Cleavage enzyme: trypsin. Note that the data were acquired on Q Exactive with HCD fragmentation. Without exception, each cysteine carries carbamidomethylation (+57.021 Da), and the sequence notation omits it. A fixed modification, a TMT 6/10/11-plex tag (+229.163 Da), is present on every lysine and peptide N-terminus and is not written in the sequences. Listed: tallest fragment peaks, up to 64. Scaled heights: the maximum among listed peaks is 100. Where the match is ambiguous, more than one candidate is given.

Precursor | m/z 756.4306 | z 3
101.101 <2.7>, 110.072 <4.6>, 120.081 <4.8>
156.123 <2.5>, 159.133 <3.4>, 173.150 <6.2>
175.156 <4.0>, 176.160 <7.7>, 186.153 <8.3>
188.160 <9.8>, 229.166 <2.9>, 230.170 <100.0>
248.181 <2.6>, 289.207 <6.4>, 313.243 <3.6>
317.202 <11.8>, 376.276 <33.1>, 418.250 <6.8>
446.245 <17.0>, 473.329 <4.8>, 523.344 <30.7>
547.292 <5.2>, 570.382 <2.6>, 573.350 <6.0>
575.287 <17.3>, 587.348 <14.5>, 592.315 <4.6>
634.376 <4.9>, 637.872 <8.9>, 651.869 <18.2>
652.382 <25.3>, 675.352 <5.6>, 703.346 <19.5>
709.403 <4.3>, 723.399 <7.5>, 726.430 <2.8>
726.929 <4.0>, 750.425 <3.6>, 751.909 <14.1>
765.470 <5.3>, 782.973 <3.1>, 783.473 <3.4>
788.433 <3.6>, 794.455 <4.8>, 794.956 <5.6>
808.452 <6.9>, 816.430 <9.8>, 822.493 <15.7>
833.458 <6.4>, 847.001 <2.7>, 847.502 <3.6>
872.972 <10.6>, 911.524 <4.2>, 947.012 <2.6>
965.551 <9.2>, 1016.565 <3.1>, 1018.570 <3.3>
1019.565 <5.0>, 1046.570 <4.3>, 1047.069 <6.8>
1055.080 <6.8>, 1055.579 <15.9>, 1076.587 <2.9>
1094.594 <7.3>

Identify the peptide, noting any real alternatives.
SEEQLKEE[Methyl]GIEFK
Reliability: strong

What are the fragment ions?
immonium F	120.081
tag ion	230.170
a1	289.207
b1	317.202
y1	376.276
a2	418.250
b2	446.245
y2	523.344
a3	547.292
b3	575.287
b6^2+	587.348
y3-H2O	634.376
b7^2+	651.869
y3	652.382
a4	675.352
b4	703.346
b8^2+	723.399
y8^2+	726.430
y8^2+ 13C	726.929
prec-H2O^3+	750.425
b9^2+	751.909
y4	765.470
y9^2+	782.973
y9^2+ 13C	783.473
a5	788.433
b10^2+	808.452
b5	816.430
y5	822.493
y10^2+	847.001
y10^2+ 13C	847.502
b11^2+	872.972
y11^2+	911.524
y6	965.551
y7-H2O	1076.587
y7	1094.594

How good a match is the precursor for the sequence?
theoretical_mz=756.4294; error=+1.5 ppm.

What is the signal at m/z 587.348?
m/z 587.348 is assigned as b6^2+, that is, the first 6 residues (SEEQLK), charge 2+.

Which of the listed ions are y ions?
y1, y2, y3, y4, y5, y6, y7, y8, y9, y10 and y11.